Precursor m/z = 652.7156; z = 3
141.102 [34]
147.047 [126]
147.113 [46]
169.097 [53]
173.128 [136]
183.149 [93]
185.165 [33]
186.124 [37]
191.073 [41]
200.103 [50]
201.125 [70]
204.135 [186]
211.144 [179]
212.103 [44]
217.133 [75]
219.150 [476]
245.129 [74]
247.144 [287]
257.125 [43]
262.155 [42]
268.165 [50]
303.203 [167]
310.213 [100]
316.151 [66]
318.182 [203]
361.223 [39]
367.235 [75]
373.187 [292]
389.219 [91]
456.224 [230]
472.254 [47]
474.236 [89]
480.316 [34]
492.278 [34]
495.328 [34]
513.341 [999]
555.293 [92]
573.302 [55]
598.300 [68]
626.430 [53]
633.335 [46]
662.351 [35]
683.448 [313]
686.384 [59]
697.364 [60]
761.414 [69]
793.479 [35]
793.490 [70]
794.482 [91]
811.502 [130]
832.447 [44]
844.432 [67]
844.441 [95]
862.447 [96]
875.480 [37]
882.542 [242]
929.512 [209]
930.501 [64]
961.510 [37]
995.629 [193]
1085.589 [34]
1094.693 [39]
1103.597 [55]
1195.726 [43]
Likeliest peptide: FVAAPFQTVLAQGIPLVGK
Match probability: 0.99
Modifications: none
Formula: C94H150N22O23
Theoretical neutral mass: 1955.1244 Da
Share of listed intensity explained: 76%
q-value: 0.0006
Protein match: Signal peptidase complex subunit 2 (SMACR_00241, A0A8S9A1E2)
Organism: Sordaria macrospora
Marked peaks: internal-AP-28 = 141.102 | y1 = 147.113 | internal-AP = 169.097 | internal-TV-28 = 173.128 | internal-IP-28 = 183.149 | y2-18 = 186.124 | internal-AQ = 200.103 | internal-TV = 201.125 | y2 = 204.135 | internal-IP = 211.144 | internal-PF-28 = 217.133 | a2 = 219.150 | internal-PF = 245.129 | b2 = 247.144 | internal-AQG = 257.125 | internal-GIP = 268.165 | y3 = 303.203 | internal-PLV = 310.213 | b3 = 318.182 | a4 = 361.223 | internal-PLVG = 367.235 | internal-PFQ = 373.187 | b4 = 389.219 | internal-PFQT = 474.236 | y5 = 513.341 | internal-PFQTV = 573.302 | y6 = 626.430 | b6 = 633.335 | y7 = 683.448 | internal-PFQTVL = 686.384 | y8-17 = 794.482 | y8 = 811.502 | b8-18 = 844.432 | b8 = 862.447 | y9 = 882.542 | b9 = 961.510 | y10 = 995.629 | y11 = 1094.693

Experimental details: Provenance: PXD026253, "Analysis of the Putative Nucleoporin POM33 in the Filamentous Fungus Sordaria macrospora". Sample species: Sordaria macrospora. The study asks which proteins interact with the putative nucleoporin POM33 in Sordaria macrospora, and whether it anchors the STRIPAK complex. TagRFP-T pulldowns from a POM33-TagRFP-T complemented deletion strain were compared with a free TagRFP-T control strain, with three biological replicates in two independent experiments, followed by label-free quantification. The sample: material: mycelium; medium: biomalt maize medium (BMM), liquid; time: 3 days growth; extract: anti-TagRFP-T pulldown, in-gel tryptic digest. Proteins were subjected to digestion with trypsin. What were the spectra measured on? Q Exactive HF. Fragment m/z values are singly charged equivalents where a charge could be assigned, and as recorded otherwise.